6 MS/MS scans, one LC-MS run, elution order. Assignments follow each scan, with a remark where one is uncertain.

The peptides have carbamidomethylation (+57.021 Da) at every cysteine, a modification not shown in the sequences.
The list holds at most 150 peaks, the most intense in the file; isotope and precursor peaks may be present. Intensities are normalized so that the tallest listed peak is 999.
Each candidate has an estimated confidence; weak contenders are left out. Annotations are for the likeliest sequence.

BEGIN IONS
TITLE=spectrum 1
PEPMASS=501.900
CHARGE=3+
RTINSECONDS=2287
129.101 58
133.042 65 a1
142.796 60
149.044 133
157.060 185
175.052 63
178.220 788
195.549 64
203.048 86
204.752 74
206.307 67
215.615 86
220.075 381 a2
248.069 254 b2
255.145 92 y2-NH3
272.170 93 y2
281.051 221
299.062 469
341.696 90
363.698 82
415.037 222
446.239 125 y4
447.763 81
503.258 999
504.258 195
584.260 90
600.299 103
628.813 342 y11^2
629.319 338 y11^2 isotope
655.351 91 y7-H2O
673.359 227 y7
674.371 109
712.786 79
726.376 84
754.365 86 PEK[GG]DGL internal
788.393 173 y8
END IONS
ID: CSPEK[GG]DGLGSSPR [0.90]

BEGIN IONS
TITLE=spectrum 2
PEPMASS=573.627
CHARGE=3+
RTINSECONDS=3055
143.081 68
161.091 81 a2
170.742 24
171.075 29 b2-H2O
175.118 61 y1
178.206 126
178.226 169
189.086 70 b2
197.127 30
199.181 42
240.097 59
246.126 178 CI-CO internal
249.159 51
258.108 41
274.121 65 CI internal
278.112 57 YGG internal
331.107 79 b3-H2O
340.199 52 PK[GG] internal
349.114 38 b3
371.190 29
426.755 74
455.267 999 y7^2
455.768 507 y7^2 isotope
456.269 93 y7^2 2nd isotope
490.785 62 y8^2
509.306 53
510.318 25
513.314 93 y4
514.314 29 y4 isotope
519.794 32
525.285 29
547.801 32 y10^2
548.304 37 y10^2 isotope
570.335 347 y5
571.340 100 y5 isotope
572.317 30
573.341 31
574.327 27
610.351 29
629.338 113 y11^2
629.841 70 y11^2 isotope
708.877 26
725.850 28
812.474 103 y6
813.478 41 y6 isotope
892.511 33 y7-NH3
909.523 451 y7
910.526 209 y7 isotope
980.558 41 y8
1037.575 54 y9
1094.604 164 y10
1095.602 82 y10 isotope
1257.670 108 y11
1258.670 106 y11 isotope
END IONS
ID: STCIYGGAPK[GG]GPQIR [0.99]

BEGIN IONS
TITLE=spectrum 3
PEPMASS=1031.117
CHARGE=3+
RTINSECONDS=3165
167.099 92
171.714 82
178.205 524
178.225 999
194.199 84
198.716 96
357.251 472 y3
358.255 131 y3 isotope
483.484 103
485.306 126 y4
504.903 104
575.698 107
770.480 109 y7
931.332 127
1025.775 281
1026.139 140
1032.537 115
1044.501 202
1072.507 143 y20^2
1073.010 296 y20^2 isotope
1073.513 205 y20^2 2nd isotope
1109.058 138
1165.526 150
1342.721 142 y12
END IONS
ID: QSCEEENAGAEDQDGEGEGSK[GG]TALQPLK [0.60]

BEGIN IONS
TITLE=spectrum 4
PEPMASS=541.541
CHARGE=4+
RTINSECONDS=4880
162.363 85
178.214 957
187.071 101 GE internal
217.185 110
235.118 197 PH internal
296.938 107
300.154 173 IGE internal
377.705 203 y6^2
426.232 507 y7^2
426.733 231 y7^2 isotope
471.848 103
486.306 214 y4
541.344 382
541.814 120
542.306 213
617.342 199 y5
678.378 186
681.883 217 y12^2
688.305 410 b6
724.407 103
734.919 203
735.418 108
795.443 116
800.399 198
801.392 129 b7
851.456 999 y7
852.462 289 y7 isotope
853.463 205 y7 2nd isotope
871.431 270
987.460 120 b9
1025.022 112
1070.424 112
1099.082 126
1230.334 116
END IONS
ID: K[GG]MAAGDIGELLVPHMPTIR [0.90]

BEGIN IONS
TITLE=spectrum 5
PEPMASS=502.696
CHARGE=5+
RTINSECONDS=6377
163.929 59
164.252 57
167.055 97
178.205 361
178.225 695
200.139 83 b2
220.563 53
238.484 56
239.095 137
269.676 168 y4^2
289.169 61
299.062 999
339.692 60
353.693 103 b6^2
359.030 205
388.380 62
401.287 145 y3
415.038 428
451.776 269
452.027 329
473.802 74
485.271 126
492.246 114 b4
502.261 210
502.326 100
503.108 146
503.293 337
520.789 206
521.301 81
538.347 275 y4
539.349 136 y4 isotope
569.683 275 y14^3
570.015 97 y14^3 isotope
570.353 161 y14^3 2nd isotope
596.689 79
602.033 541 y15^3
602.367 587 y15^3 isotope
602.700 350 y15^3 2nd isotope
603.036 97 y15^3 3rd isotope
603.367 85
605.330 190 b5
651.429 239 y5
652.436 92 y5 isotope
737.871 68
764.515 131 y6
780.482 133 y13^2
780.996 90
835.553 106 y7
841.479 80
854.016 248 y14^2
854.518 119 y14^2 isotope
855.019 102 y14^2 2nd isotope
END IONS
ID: AKEYITPFIRPVMQALLHIIR [0.99]

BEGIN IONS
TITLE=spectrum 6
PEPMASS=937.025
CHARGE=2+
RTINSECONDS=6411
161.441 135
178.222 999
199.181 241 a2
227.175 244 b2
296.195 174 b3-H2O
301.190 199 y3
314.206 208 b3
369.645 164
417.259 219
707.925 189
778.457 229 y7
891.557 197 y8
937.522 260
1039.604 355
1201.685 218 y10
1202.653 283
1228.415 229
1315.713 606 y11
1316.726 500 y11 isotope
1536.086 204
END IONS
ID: IISMLNYFLQHLVGPK [0.90]

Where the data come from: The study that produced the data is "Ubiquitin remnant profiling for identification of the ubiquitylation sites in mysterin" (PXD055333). The sample originates from Homo sapiens. Sample conditions: strain: HEK293T; material: cells; genotype: mysterin RING finger and RZ finger mutant (H4014N/H4509A) overexpression; extract: K-ε-GG ubiquitin remnant peptide enrichment. Cleavage enzyme: trypsin. Acquired on Orbitrap Fusion Lumos with HCD.